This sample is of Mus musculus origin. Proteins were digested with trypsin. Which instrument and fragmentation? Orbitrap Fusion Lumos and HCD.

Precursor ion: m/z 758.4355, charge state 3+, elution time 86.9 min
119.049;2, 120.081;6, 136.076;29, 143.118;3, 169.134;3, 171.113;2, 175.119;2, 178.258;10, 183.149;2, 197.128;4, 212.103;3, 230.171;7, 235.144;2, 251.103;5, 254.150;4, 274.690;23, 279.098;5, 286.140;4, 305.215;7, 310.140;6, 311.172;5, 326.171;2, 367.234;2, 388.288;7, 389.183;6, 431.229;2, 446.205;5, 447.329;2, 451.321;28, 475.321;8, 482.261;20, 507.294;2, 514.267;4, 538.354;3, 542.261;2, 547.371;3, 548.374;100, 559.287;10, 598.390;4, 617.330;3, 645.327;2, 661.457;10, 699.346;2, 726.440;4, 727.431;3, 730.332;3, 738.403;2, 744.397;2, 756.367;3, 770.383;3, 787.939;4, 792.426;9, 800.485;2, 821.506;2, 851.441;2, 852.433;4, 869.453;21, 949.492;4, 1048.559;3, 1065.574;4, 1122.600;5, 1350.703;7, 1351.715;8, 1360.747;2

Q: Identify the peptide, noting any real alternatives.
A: IGPYQPNVPVGIDYVIPK[+304.2071]
Estimated probability: 99%

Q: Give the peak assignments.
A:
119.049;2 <?>, 120.081;6 <?>, 136.076;29 <imm(Y)>, 143.118;3 <a2>, 169.134;3 <int VP-CO>, 171.113;2 <b2>, 175.119;2 <?>, 178.258;10 <?>, 183.149;2 <?>, 197.128;4 <int VP>, 212.103;3 <int PN>, 230.171;7 <?>, 235.144;2 <?>, 251.103;5 <int DY-CO>, 254.150;4 <int PVG>, 274.690;23 <y2 2+>, 279.098;5 <int DY>, 286.140;4 <int GID>, 305.215;7 <tag ion>, 310.140;6 <?>, 311.172;5 <int PNV>, 326.171;2 <?>, 367.234;2 <int PVGI>, 388.288;7 <?>, 389.183;6 <int PYQ>, 431.229;2 <b4>, 446.205;5 <int GPYQ>, 447.329;2 <?>, 451.321;28 <y1>, 475.321;8 <?>, 482.261;20 <int PVGID>, 507.294;2 <int PNVPV>, 514.267;4 <?>, 538.354;3 <?>, 542.261;2 <b5-NH3>, 547.371;3 <?>, 548.374;100 <y2>, 559.287;10 <b5>, 598.390;4 <?>, 617.330;3 <?>, 645.327;2 <int PVGIDY>, 661.457;10 <y3>, 699.346;2 <int PYQPNV>, 726.440;4 <?>, 727.431;3 <?>, 730.332;3 <?>, 738.403;2 <?>, 744.397;2 <?>, 756.367;3 <?>, 770.383;3 <b7>, 787.939;4 <?>, 792.426;9 <?>, 800.485;2 <?>, 821.506;2 <?>, 851.441;2 <b8-H2O>, 852.433;4 <b8-NH3>, 869.453;21 <b8>, 949.492;4 <?>, 1048.559;3 <?>, 1065.574;4 <b10>, 1122.600;5 <b11>, 1350.703;7 <b13>, 1351.715;8 <b13 iso1>, 1360.747;2 <?>

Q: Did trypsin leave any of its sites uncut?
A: No missed cleavages.

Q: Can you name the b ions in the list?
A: b2, b4, b5, b7, b8, b10, b11 and b13.

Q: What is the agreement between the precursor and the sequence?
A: Error +2.4 ppm vs. calculated m/z 758.4337.

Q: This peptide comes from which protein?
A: Matrin-3 (Matr3, Q8K310), residues 780 to 797.